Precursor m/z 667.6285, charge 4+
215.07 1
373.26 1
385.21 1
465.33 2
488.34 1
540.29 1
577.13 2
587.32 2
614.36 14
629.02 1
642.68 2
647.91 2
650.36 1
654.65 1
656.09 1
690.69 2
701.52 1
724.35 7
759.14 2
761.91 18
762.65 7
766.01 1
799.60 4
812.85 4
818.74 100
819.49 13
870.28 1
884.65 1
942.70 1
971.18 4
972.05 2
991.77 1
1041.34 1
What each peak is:
587.32,y5+
971.18,y17++
647.91,y17+++
690.69,y18+++
724.35,y19+++
761.91,y20+++
818.74,y22+++
Possible identities:
#1 TIGILTKPDLVDK[+57.0215]GTEDKVVDVVR (low, 45%)
#2 TIGILTKPDLVDKGTEDK[+57.0215]VVDVVR (very low, 10%)
#3 TIGILTKPDLVDKGTE[+57.0215]DKVVDVVR (very low, 10%)
The doubt is over which residue is modified.
Precursor neutral mass: 2666.485 Da

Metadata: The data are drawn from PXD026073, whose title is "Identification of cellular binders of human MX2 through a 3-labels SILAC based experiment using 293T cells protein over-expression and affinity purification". In terms of species, the sample is from Homo sapiens. The sample: strain: 293T; material: cell lysate; extract: streptavidin affinity purification. Protease: trypsin. Run on LTQ Orbitrap Velos. Low-resolution MS/MS; allow 0.5 m/z on fragment masses.